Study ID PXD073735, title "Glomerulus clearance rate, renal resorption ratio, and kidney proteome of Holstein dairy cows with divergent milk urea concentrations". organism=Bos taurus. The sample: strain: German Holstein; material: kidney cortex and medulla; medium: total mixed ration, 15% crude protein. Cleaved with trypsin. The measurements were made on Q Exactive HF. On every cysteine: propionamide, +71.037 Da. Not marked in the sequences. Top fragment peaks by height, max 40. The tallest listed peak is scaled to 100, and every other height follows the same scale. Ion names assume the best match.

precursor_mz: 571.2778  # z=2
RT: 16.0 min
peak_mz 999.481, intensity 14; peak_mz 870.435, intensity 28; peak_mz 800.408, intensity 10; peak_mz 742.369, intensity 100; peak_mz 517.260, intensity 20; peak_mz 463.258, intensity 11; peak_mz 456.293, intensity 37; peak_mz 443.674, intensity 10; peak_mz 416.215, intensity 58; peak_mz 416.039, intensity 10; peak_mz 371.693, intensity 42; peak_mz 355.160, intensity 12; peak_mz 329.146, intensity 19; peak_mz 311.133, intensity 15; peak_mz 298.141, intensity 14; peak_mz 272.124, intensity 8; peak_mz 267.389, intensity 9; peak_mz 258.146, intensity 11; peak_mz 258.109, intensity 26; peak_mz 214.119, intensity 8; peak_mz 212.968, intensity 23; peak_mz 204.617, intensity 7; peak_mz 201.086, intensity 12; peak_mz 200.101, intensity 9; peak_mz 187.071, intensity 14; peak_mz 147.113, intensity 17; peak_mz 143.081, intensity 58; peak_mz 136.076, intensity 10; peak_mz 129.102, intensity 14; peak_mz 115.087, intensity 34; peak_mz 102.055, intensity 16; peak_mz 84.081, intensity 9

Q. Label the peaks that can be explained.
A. 147.11 is y1 +K | 416.22 is y4 +PGD | 517.26 is y5 +T | 742.37 is y7 +PQ | 371.69 is y7^2 | 870.44 is y9 +GA | 999.48 is y10 +E | 143.08 is b2 +AA | 272.12 is b3 +E | 329.15 is b4 +G | 129.10 is y1-H2O | 311.13 is b4-H2O | 115.09 is a2 | 187.07 is internal EG | 201.09 is internal AE | 258.11 is internal AEG | 355.16 is internal EGAP | 84.08 is K-NH3 immonium | 102.06 is E immonium

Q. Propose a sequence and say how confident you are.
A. AAEGAPQTPGDK (0.99)

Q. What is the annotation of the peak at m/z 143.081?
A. m/z 143.081 is b2: the first 2 residues (AA), charge 1+.

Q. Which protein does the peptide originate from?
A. Amine oxidase (AOC1, Q3MHQ1), residues 23 to 34.

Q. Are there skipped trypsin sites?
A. There are none.

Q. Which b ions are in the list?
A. b2, b3 and b4.